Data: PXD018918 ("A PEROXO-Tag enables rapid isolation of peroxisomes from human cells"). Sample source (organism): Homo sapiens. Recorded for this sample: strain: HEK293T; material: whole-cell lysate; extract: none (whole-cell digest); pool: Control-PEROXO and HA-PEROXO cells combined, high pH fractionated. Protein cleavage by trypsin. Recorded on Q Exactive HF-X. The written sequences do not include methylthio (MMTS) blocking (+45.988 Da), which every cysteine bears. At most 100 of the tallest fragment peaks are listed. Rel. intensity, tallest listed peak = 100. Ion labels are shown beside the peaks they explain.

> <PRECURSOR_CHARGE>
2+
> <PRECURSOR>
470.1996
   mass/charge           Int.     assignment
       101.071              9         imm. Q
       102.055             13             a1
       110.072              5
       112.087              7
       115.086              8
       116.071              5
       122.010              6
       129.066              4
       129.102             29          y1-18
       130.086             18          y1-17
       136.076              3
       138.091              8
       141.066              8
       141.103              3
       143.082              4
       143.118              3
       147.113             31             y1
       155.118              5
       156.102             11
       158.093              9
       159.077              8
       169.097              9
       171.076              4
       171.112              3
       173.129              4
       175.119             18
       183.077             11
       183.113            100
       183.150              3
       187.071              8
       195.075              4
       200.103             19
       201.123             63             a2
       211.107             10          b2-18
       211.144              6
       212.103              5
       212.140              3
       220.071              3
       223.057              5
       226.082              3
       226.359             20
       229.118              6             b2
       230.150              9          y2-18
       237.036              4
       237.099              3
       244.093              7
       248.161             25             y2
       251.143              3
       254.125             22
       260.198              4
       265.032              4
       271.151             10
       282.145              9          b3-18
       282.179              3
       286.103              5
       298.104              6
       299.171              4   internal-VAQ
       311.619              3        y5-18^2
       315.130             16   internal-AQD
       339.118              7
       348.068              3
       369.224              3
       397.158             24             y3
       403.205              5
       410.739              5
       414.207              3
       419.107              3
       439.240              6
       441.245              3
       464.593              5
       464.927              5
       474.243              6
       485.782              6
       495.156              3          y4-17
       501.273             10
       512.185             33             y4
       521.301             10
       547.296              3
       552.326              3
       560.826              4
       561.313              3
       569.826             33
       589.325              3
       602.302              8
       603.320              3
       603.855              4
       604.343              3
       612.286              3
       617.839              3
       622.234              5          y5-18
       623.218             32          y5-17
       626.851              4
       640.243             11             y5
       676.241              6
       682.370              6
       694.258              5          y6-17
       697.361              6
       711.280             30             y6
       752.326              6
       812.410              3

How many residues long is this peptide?
8 amino acid residues.

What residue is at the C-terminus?
K, that is, lysine.

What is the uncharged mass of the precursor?
938.385 Da. Working: subtract the proton mass 1.00728 from the m/z, then multiply by 2.

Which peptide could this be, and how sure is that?
EVAQDCTK
Match probability: 99%

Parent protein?
Mitochondrial import receptor subunit TOM70 (TOMM70, O94826), residues 171 to 178.